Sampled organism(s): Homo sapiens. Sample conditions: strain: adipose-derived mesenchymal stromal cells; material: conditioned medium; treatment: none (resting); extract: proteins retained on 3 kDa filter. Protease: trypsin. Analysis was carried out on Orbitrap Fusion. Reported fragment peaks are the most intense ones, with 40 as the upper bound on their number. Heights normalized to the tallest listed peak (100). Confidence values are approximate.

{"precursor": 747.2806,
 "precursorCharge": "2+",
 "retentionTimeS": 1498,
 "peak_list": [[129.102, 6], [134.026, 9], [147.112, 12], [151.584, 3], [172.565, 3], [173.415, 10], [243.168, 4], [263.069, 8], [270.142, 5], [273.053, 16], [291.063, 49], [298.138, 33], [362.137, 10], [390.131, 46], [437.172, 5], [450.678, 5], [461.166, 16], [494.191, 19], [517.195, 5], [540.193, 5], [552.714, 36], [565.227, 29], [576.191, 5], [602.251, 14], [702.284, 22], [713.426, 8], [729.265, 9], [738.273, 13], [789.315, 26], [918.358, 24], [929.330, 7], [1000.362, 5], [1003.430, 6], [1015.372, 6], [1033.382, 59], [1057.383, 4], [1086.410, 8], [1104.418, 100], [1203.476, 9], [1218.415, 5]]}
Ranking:
1. (+27.99)-TC(+58.01)VADESHAGC(+58.01)EK [80%]
2. T(+27.99)C(+58.01)VADESHAGC(+58.01)EK [10%]
From protein: Albumin (ALB, P02769)
Residues: 76-88
Matched peaks under the best match: 147.112: y1 | 437.172: y3 | 494.191: y4 | 565.227: y5 | 702.284: y6 | 789.315: y7 | 918.358: y8 | 1033.382: y9 | 517.195: y9²⁺ | 1104.418: y10 | 552.714: y10²⁺ | 1203.476: y11 | 602.251: y11²⁺ | 291.063: b2 | 390.131: b3 | 461.166: b4 | 576.191: b5 | 929.330: b8 | 1000.362: b9 | 1057.383: b10 | 129.102: y1-H2O | 450.678: y8-H2O²⁺ | 1015.372: y9-H2O | 1086.410: y10-H2O | 273.053: b2-H2O | 263.069: a2 | 362.137: a3 | 738.273: precursor-H2O²⁺